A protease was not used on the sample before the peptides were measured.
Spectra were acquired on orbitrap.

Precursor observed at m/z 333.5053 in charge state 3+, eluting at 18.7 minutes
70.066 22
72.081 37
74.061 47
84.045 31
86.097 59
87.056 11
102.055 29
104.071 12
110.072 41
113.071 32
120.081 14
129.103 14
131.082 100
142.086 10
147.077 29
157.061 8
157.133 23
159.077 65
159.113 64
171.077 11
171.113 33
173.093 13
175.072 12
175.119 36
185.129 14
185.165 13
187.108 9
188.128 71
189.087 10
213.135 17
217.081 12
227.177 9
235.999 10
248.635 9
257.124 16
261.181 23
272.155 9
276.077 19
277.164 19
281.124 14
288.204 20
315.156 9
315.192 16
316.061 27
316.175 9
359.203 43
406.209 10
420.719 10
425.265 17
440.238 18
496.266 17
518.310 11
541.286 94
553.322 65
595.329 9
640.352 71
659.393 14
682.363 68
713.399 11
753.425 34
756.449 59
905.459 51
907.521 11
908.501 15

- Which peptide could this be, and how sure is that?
  1. GTSAEGAHLR [confident]

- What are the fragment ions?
  T immonium	74.061
E-H2O immonium	84.045
L/I immonium	86.097
E immonium	102.055
H immonium	110.072
a2	131.082
b2	159.077
y1	175.119
y3 2+	213.135
y5 2+	277.164
y2	288.204
y8 2+	420.719
y3	425.265
y5	553.322
y6	682.363